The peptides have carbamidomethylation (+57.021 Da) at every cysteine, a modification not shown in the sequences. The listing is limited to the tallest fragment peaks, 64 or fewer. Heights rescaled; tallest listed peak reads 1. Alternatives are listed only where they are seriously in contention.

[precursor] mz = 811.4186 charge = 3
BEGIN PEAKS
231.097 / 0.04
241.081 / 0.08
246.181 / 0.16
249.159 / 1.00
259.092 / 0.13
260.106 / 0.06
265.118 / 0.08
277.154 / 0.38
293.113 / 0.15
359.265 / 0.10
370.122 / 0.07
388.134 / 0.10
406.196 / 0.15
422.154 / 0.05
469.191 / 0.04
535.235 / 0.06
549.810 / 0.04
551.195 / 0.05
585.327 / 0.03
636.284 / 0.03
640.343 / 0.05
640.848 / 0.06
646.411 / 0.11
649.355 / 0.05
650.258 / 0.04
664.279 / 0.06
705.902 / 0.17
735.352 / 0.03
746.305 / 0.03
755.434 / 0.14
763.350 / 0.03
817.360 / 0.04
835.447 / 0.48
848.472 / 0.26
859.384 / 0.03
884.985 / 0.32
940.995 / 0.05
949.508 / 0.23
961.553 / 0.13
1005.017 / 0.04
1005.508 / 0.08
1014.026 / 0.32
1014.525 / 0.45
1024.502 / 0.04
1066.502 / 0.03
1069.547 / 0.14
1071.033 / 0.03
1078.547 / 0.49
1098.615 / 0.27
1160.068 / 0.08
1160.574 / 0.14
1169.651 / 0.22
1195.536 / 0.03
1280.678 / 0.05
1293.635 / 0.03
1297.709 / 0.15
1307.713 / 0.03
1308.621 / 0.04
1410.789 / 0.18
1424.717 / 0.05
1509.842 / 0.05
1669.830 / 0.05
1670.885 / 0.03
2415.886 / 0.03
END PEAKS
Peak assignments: 246.18 is y2 +VK; 359.27 is y3 +I; 646.41 is y6 +TSV; 848.47 is y8 +SD; 961.55 is y9 +I; 1098.62 is y10 +H; 549.81 is y10²⁺; 1169.65 is y11 +A; 585.33 is y11²⁺; 1297.71 is y12 +Q; 649.36 is y12²⁺; 1410.79 is y13 +L; 705.90 is y13²⁺; 755.43 is y14²⁺ +V; 835.45 is y15²⁺ +C; 884.99 is y16²⁺ +V; 949.51 is y17²⁺ +E; 1014.03 is y18²⁺ +E; 1078.55 is y19²⁺ +E; 1160.07 is y20²⁺ +Y; 277.15 is b2 +LY; 406.20 is b3 +E; 535.24 is b4 +E; 664.28 is b5 +E; 763.35 is b6 +V; 1280.68 is y12-NH3; 640.85 is y12-NH3²⁺; 941.00 is y17-NH3²⁺; 1005.02 is y18-H2O²⁺; 1005.51 is y18-NH3²⁺; 1069.55 is y19-H2O²⁺; 249.16 is a2; 636.28 is a5; 735.35 is a6; 231.10 is int. EE-CO; 241.08 is int. EE-H2O; 259.09 is int. EE; 260.11 is int. VC; 265.12 is int. YE-CO; 293.11 is int. YE; 370.12 is int. EEE-H2O; 388.13 is int. EEE; 422.15 is int. YEE; 551.20 is int. YEEE; 1014.53 is y18²⁺ 13C; 1160.57 is y20²⁺ 13C
Best candidate: LYEEEVCVLQAHISDTSVIVK 99%
Molecular formula: C107H174N26O36S
Monoisotopic mass: 2431.2305 Da
Share of listed intensity explained: 92%
Precursor neutral mass: 2431.234 Da

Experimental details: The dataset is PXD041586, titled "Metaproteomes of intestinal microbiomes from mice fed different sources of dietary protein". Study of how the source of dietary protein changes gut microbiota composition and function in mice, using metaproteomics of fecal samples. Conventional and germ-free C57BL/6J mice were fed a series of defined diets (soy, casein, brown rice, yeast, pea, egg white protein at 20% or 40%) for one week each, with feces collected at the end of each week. Sample details: strain: C57BL/6J; material: feces; treatment: 20% casein protein diet. Proteolysis: trypsin. Spectra from Q Exactive HF, fragmentation method HCD.